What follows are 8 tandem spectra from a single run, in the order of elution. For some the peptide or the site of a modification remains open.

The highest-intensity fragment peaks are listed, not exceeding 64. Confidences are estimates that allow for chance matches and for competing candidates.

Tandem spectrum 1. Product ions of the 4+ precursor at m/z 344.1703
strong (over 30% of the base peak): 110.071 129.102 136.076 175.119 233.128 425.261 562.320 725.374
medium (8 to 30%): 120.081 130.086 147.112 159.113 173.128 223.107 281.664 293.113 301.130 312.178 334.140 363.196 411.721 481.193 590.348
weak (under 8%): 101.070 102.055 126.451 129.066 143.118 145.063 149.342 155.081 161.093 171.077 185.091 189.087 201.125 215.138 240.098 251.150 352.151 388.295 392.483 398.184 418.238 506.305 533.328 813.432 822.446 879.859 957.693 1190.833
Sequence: TSYEAPYHLHR - firm
Modifications: none; Error: -0.2 ppm; Share of listed intensity explained: 64%; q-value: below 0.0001; Protein match: Luciferase-like domain-containing protein (SMACR_08553, A0A8S9A1G6); Cleavage: one end was not made by the enzyme
Assigned peaks: immonium E (102.06); immonium H (110.07); immonium Y (136.08); a2+ (161.09); b2-H2O+ (171.08); y1+ (175.12); b2+ (189.09); internal-HL (251.15); y4++ (281.66); internal-YE (293.11); internal-YH (301.13); y2+ (312.18); b3-H2O+ (334.14); b3+ (352.15); y5++ (363.20); internal-PYH (398.18); y6++ (411.72); y3+ (425.26); b4+ (481.19); y4+ (562.32); y5+ (725.37)

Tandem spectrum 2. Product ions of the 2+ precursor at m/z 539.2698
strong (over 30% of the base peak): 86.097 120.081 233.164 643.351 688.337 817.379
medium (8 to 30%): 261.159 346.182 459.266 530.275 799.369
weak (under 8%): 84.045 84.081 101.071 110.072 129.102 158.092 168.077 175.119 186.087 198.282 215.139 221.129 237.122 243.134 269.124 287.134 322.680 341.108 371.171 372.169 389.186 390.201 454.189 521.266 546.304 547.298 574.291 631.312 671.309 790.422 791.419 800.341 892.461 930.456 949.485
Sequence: FIEGGDLGNR - firm
Modifications: none; Error: -0.0 ppm; Share of listed intensity explained: 79%; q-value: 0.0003; Protein match: 60S ribosomal protein L7 (SMACR_02108, A0A8S8ZG88); Cleavage: one end was not made by the enzyme
Assigned peaks: immonium E-H2O (84.05); immonium L/I (86.10); immonium F (120.08); y1-NH3+ (158.09); y1+ (175.12); internal-IE-CO (215.14); a2+ (233.16); internal-IE (243.13); b2+ (261.16); y3+ (346.18); b3+ (390.20); y4+ (459.27); y5+ (574.29); y6+ (631.31); y7-NH3+ (671.31); y7+ (688.34); y8-H2O+ (799.37); y8+ (817.38); y9+ (930.46)

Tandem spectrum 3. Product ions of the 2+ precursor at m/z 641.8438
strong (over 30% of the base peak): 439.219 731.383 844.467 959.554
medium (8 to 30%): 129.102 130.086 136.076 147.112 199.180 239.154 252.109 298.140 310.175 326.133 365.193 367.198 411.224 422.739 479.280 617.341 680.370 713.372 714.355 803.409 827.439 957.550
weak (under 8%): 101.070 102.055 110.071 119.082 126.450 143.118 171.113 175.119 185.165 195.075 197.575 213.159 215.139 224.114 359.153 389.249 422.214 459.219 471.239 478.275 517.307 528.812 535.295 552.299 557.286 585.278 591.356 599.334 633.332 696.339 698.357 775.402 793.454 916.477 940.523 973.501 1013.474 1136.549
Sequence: [-18.0106]-EDVLINHLGYK - fair
Assigned peaks: immonium E (102.06); immonium H (110.07); y1-H2O+ (129.10); y1-NH3+ (130.09); immonium Y (136.08); internal-LG-CO (143.12); y1+ (147.11); internal-LG (171.11); internal-VL-CO (185.17); internal-VL (213.16); internal-NH-CO (224.11); internal-NH (252.11); a3+ (298.14); y2+ (310.18); b3+ (326.13); internal-INH (365.19); y3+ (367.20); a4+ (411.22); internal-NHLG (422.21); y7++ (422.74); b4+ (439.22); internal-LINH (478.28); y8++ (479.28); y9++ (528.81); b5+ (552.30); y5+ (617.34); prec-NH3++ (633.33); y6-NH3+ (714.36); y6+ (731.38); b7+ (803.41); y7-NH3+ (827.44); y7+ (844.47); b8+ (916.48); y8-NH3+ (940.52); y8+ (957.55); b9+ (973.50)

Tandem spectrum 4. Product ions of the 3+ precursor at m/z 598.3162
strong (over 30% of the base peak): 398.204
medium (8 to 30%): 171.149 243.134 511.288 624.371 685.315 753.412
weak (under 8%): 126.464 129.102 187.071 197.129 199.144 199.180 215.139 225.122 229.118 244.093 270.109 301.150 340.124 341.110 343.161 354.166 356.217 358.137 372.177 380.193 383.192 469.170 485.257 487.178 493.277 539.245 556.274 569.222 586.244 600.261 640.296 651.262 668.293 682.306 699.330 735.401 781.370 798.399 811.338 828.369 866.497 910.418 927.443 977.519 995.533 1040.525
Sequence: VVENNELELEIIPN[-17.0265]GK - fair
Assigned peaks: y1-H2O+ (129.10); a2+ (171.15); b2+ (199.14); internal-EL-CO (215.14); internal-EL-H2O (225.12); internal-VE (229.12); internal-EL (243.13); internal-EN (244.09); y3+ (301.15); internal-ENN-H2O (340.12); internal-VEN (343.16); internal-ELE-H2O (354.17); internal-LEL (356.22); internal-ENN (358.14); internal-ELE (372.18); y4-H2O+ (380.19); y4+ (398.20); internal-ELEL (485.26); internal-ENNE (487.18); y5+ (511.29); b5-NH3+ (539.25); b5+ (556.27); y6+ (624.37); b6-NH3+ (668.29); b6+ (685.32); y7-H2O+ (735.40); y7+ (753.41); b7-NH3+ (781.37); b7+ (798.40); y8+ (866.50); b8-NH3+ (910.42); b8+ (927.44); y9+ (995.53); b9+ (1040.53)

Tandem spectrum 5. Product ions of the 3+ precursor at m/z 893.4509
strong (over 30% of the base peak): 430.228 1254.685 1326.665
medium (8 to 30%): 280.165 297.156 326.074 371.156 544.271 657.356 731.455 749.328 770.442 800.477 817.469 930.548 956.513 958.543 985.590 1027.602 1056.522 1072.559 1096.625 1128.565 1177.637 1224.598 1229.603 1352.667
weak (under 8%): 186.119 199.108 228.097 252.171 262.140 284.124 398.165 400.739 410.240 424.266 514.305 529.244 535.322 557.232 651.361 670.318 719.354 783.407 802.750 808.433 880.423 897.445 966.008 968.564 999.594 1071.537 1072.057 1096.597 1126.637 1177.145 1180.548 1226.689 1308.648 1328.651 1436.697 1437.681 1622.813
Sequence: TGS[+79.9663]PLGRPPLPAQPTGDWLINPADK - good or T[+79.9663]GSPLGRPPLPAQPTGDWLINPADK - speculative
Positional isomers that this scan does not fully resolve.
Modifications: phosphorylation on S3; Error: +1.6 ppm; Share of listed intensity explained: 72%; Protein match: EDE1 protein (SMACR_08160, A0A8S8ZCT8)
Assigned peaks under the best match: internal-PT (199.11); b3-H3PO4+ (228.10); y2+ (262.14); internal-PAD (284.12); internal-PAQ (297.16); b3+ (326.07); internal-PTGD (371.16); internal-NPAD (398.17); internal-LPAQ (410.24); internal-PLGR (424.27); y4+ (430.23); y5+ (544.27); internal-PTGDW (557.23); b7-H3PO4+ (651.36); y6+ (657.36); internal-PTGDWL (670.32); y13-NH3++ (719.35); b7+ (749.33); y7+ (770.44); y8+ (956.51); b10-H3PO4+ (958.54); b10+ (1056.52); y9+ (1071.54); y20++ (1072.06); b12-H3PO4+ (1126.64); y10+ (1128.57); y22++ (1177.15); b12+ (1224.60); y11+ (1229.60); b13-H3PO4+ (1254.69); y12-H2O+ (1308.65); y12+ (1326.67); b13+ (1352.67); y13-H2O+ (1436.70); y13-NH3+ (1437.68); y15+ (1622.81)

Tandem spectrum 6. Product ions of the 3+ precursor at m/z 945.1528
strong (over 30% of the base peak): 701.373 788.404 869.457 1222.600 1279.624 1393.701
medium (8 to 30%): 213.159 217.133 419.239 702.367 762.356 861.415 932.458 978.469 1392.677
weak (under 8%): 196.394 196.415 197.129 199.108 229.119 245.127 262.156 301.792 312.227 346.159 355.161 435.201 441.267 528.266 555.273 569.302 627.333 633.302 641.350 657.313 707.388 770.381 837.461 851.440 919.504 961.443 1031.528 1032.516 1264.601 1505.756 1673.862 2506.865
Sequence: IVVEEGLEPTSSSILGPFW[+3.9949]SPNAPFR - tentative
Assigned peaks: internal-PT (199.11); b2+ (213.16); internal-PF-CO (217.13); internal-VE (229.12); internal-PF (245.13); b3+ (312.23); y3+ (419.24); internal-PFW[+3.9949] (435.20); b4+ (441.27); b6+ (627.33); y6+ (701.37); y7-H2O+ (770.38); y7+ (788.40); b8-H2O+ (851.44); b8+ (869.46); y8-NH3+ (961.44); y8+ (978.47); y10+ (1222.60); y11+ (1279.62)

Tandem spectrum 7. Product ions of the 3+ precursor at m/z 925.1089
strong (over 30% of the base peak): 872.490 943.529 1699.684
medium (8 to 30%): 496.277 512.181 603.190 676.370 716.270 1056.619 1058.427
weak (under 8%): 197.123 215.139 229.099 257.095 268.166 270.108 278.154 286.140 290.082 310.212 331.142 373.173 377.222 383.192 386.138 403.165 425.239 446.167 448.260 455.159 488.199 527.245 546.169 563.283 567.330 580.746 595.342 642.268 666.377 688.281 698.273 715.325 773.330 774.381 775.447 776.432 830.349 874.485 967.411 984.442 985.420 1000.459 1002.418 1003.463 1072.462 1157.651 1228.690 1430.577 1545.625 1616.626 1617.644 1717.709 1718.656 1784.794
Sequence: C[+39.9949]LEC[+57.0215]GIDNLDKEDATIAPVIDAVMK - fair
Assigned peaks: internal-TI (215.14); a2+ (229.10); b2+ (257.10); internal-APV (268.17); y2+ (278.15); internal-GID (286.14); internal-EC[+57.0215] (290.08); internal-PVI (310.21); internal-C[+57.0215]GI (331.14); internal-DKE (373.17); y3+ (377.22); b3+ (386.14); internal-LEC[+57.0215] (403.17); internal-PVID (425.24); internal-C[+57.0215]GID (446.17); y4+ (448.26); internal-DKED (488.20); internal-PVIDA (496.28); b4+ (546.17); y5+ (563.28); internal-PVIDAV (595.34); b5+ (603.19); b11-H2O++ (642.27); y6+ (676.37); a6+ (688.28); b6-H2O+ (698.27); b6+ (716.27); y7+ (775.45); y8+ (872.49); y9+ (943.53); y10+ (1056.62); b9+ (1058.43); y11+ (1157.65); y12+ (1228.69); b12+ (1430.58); b13+ (1545.63); b14+ (1616.63); b15-H2O+ (1699.68); b15+ (1717.71)

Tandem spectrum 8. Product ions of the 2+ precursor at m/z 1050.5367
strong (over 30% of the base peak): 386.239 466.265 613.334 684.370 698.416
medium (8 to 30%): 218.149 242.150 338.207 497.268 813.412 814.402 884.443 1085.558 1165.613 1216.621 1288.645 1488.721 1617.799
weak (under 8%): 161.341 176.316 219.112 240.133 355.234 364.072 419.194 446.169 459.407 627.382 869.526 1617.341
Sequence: [-18.0106]-ELLQFAEAMGC[+57.0215]AVALQPAAK - fair
Assigned peaks: y2+ (218.15); internal-FA (219.11); internal-PAA (240.13); internal-LQ (242.15); b3+ (338.21); internal-LLQ (355.23); y4+ (386.24); internal-FAEA (419.19); b4+ (466.27); y5-NH3+ (497.27); b5+ (613.33); y6+ (627.38); b6+ (684.37); y7+ (698.42); b7+ (813.41); b8+ (884.44); y11+ (1085.56); y12+ (1216.62)

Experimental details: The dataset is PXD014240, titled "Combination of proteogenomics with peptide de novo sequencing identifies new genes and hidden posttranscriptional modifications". The sample comes from Sordaria macrospora. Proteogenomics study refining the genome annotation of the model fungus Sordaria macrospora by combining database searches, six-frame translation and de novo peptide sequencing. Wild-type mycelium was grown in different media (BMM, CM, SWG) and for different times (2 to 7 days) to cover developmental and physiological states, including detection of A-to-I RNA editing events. The sample was digested using trypsin.